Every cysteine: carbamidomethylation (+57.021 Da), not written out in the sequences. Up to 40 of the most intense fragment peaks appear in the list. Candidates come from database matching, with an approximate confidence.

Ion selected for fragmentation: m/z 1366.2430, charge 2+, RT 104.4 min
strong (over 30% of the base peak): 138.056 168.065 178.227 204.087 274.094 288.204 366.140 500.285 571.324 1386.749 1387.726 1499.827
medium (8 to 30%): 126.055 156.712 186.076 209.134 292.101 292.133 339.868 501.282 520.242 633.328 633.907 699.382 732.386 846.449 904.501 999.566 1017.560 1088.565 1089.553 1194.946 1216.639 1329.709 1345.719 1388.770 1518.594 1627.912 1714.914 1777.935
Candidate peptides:
1. YQLDLVATLSQLGLQELFQAPDLR (0.99)
Modifications: none; Error: +4.5 ppm; Bond coverage: 16 of 23; Neutral mass: 2730.471 Da; Residues whose order the peaks leave open: Y1-Q2, L3-D4, A7-L9, E16-L17, P21-D22, L23-R24
Peak assignments: 288.204 is y2 | 292.133 is b2 | 500.285 is y4 | 520.242 is b4 | 571.324 is y5 | 633.328 is b5 | 699.382 is y6 | 732.386 is b6 | 846.449 is y7 | 999.566 is b9-H2O | 1017.560 is b9 | 1088.565 is y9 | 1216.639 is y10 | 1329.709 is y11 | 1345.719 is b12 | 1386.749 is y12 | 1499.827 is y13 | 1627.912 is y14 | 1714.914 is y15

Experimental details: Protein cleavage by trypsin. Instrument and fragmentation method: Orbitrap Fusion Lumos, HCD.